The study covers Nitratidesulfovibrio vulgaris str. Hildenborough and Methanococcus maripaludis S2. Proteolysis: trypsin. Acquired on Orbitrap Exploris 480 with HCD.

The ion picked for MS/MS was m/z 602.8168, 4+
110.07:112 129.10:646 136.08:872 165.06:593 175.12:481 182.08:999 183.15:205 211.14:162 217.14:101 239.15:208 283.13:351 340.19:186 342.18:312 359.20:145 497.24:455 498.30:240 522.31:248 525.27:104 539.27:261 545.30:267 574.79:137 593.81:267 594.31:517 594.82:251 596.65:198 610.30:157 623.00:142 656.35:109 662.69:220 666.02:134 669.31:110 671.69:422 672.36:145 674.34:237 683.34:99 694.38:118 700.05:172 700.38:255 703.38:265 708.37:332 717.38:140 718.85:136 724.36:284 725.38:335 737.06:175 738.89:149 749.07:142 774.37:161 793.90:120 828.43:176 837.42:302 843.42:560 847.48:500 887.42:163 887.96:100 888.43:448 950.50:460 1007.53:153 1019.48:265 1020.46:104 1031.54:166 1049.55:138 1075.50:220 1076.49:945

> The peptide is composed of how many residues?
The peptide has 21 residues.

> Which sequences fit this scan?
* VYRGTEHPHAAQKPTPLELTY, 99%

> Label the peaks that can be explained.
y_1	182.08
y_2	283.13
b_7	843.42
b_9++	539.27
b_10++	574.79
b_11++	610.30
b_12++	674.34
b_18+++	671.69
y_6-H2O	717.38
b_15-H2O++	828.43
int PLE	340.19
Imm-H	110.07
Imm-Y	136.08

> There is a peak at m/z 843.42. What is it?
m/z 843.42 is assigned as b_7, that is, the first 7 residues (VYRGTEH), charge 1+.